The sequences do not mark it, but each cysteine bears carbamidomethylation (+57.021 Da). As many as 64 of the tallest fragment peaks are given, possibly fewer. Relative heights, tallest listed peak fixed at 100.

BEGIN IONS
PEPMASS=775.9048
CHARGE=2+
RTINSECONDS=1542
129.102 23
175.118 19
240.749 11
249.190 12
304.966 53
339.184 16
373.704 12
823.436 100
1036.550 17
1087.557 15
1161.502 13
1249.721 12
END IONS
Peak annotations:
175.118 → y1
339.184 → b3-H2O
823.436 → y9
1036.550 → y11
Proposed peptide: KPMSANVPAASPAPGR, about even
Neutral mass: 1549.795 Da

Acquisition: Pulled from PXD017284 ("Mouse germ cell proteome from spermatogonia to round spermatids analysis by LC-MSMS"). Sample from Mus musculus. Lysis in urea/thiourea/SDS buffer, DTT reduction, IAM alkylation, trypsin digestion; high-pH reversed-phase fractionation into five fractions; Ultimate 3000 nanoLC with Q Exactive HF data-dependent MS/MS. The sample: material: male germ cells; fraction: fraction 5. Digestion of the proteins employed trypsin. Acquisition: HCD on Q Exactive HF.